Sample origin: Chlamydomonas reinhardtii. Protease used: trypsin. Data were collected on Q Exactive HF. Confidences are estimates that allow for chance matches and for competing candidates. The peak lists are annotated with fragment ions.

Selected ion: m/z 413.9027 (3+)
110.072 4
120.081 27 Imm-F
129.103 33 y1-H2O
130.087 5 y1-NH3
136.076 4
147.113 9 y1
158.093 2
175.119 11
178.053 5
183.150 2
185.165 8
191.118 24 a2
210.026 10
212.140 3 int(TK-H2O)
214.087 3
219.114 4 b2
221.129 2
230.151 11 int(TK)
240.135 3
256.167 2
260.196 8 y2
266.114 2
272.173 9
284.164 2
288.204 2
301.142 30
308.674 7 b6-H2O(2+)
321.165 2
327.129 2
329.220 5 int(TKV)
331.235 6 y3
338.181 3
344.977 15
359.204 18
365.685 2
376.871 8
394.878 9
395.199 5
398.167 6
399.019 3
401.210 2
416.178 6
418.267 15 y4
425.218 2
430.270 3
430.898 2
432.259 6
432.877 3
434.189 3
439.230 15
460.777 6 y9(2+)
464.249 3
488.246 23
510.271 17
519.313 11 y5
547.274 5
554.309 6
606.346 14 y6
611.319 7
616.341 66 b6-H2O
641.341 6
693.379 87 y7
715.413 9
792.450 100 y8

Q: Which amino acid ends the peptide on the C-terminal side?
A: Lysine [K].

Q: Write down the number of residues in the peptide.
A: The peptide has 12 residues.

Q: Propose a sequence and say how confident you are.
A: AFTKVSSTSALK [99%]

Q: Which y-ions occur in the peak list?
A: y1, y2, y3, y4, y5, y6, y7, y8 and y9.

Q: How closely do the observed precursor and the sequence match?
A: The calculated m/z equals 413.9030; accordingly, the error equals -0.6 ppm.

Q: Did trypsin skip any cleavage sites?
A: Count: 1. Location: after K4.